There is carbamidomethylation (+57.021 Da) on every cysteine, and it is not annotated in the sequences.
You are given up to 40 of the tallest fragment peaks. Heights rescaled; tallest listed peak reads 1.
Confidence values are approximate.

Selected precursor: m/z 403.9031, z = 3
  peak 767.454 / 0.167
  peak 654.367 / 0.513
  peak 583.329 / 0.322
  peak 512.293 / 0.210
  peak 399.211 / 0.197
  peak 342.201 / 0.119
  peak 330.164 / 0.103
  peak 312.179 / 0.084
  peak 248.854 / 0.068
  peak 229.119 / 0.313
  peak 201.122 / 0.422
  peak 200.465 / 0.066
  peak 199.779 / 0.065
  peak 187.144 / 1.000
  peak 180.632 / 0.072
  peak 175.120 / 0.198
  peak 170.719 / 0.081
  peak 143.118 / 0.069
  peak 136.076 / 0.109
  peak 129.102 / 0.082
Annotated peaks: y1 at 175.12, y2 at 312.18, y3 at 399.21, y4 at 512.29, y5 at 583.33, y6 at 654.37, y7 at 767.45, b3 at 330.16, a2 at 187.14, internal LS at 201.12, internal LD at 229.12, internal LDL at 342.20
Peptide call: TLDLLAALSHR, 0.99
Modified residues: none
Molecular formula: C53H92N16O16
Precursor error: -0.2 ppm

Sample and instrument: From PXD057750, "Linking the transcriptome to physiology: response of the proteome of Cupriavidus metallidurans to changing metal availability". In terms of species, the sample is from Cupriavidus metallidurans CH34. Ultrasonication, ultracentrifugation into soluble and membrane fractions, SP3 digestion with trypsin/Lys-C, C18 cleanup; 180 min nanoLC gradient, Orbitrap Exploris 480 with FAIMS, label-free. The protease used was trypsin. Tandem mass spectra were obtained on Orbitrap Exploris 480 by means of HCD fragmentation.